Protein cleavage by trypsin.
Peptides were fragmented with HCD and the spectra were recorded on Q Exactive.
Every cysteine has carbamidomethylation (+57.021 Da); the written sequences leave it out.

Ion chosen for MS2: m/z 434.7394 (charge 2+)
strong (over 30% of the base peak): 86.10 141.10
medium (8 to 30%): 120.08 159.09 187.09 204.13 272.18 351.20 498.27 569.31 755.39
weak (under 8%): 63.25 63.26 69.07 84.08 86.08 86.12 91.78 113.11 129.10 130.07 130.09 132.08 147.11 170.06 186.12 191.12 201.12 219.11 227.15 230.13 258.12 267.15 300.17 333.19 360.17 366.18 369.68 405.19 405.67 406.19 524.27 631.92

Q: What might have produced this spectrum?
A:
1) IWAFFGK (very strong, 99%)

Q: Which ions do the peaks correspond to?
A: imm. K-NH3 = 84.08, imm. L/I = 86.10, imm. F = 120.08, y(1)-H2O = 129.10, y(1)-NH3 = 130.09, y(1) = 147.11, imm. W = 159.09, y(2)-H2O = 186.12, int(AF-CO) = 191.12, y(2) = 204.13, int(AF) = 219.11, int(WA-CO) = 230.13, int(WA) = 258.12, a(2) = 272.18, b(2) = 300.17, y(3) = 351.20, int(AFF) = 366.18, y(6)-NH3^2 = 369.68, int(WAF) = 405.19, y(4) = 498.27, y(5) = 569.31, y(6) = 755.39